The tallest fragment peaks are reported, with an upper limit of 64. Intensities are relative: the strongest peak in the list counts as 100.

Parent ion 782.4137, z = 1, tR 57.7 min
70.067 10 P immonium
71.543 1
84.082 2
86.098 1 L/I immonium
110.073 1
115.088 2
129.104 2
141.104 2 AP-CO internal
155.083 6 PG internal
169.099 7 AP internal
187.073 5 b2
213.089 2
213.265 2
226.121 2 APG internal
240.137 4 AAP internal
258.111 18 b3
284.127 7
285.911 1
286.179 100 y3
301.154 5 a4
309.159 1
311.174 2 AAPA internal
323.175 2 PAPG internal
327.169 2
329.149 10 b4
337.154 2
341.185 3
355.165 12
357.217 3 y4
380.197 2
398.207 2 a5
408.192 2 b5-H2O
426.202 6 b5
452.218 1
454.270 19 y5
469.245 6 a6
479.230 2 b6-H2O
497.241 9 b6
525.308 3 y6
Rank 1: GEAAPAPGL
Reliability: firm
Mods: none
Calculated mass: 781.3970 Da
From protein: Doublesex- and mab-3-related transcription factor A2 (DMRTA2, Q96SC8)
Taxon: Homo sapiens
Precursor neutral mass: 781.406 Da
Order not shown by the fragments: G1-E2, P7-L9

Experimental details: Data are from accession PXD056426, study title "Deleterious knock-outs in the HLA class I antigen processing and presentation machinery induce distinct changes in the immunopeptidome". Taxon: Homo sapiens. Sample details: strain: HAP1; material: cultured cells; extract: HLA class I immunopeptides (W6/32 immunoprecipitation). Peptides analyzed as is, no protease digest. Data were collected with HCD fragmentation on Q Exactive HF.